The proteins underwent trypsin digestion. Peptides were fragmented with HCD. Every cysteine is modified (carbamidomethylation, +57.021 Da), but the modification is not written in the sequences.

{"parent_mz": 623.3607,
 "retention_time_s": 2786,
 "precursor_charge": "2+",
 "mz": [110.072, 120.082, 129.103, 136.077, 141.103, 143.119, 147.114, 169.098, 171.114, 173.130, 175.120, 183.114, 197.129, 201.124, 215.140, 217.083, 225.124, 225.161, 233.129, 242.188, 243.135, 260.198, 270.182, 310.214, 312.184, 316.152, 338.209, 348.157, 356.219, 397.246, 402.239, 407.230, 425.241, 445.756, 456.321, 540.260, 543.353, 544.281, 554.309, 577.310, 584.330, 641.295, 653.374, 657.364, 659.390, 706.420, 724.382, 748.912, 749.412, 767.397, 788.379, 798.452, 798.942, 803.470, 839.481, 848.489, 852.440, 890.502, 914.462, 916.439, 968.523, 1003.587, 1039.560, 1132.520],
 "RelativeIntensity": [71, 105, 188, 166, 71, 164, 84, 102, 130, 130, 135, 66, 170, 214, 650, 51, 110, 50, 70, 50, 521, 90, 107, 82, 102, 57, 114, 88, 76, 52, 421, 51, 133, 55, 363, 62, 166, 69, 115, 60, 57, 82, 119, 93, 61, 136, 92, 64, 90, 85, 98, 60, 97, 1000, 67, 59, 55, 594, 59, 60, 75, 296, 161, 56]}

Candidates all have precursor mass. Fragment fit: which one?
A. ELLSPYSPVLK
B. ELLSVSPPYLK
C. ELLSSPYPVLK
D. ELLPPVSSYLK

A, i.e. ELLSPYSPVLK. Matched ions (b and y): 12 for A, 9 for B, 10 for C and 7 for D.

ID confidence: 0.99
Identified fragments: 803.470 -> y7+ | 215.140 -> a2+ | 890.502 -> y8+ | 243.135 -> b2+ | 402.239 -> y7++ | 456.321 -> y4+ | 1003.587 -> y9+ | 201.124 -> int LS | 129.103 -> y1-H2O+ | 197.129 -> int PV | 543.353 -> y5+ | 136.077 -> Y immonium | 706.420 -> y6+ | 425.241 -> b4-H2O+ | 173.130 -> int LS-CO | 338.209 -> b3-H2O+ | 225.124 -> b2-H2O+ | 657.364 -> int PYSPVL | 260.198 -> y2+ | 348.157 -> int SPY | 147.114 -> y1+ | 310.214 -> int PVL | 356.219 -> b3+ | 544.281 -> int PYSPV | 183.114 -> int LS-H2O | 445.756 -> y8++ | 397.246 -> int SPVL | 242.188 -> y2-H2O+